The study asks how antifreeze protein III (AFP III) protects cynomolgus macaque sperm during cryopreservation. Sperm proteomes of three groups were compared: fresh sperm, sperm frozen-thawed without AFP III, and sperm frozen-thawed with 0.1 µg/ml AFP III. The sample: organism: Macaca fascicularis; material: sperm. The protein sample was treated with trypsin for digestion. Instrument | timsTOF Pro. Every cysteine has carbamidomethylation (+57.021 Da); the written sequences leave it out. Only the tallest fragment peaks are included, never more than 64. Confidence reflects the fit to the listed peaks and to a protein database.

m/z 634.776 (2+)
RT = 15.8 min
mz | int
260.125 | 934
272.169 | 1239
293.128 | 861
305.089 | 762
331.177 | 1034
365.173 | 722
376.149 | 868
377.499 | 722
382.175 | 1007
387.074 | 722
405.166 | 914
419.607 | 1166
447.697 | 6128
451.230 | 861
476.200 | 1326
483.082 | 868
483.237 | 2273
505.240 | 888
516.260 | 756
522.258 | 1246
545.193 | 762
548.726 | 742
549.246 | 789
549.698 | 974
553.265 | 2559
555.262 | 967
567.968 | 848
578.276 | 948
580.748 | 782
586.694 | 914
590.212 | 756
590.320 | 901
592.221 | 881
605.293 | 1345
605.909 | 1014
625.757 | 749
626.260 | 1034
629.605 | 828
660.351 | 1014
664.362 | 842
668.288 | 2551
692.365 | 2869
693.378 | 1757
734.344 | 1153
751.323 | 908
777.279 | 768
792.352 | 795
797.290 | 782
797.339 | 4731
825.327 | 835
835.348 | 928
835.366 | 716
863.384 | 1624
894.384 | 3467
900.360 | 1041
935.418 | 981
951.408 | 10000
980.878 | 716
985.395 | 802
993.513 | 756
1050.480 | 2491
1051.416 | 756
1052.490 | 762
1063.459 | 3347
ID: SMVGPEDAGSYR
Assignment confidence: almost certain
Chemical formula: C52H81N15O20S | Theoretical neutral mass: 1267.5503 Da | Explained intensity: 38% | Backbone bonds with an ion: 6 of 11
Assigned peaks:
mz,ion
553.265,y(5)
668.288,y(6)
797.339,y(7)
894.384,y(8)
447.697,y(8)(2+)
951.408,y(9)
476.200,y(9)(2+)
1050.480,y(10)
626.260,precursor-17(2+)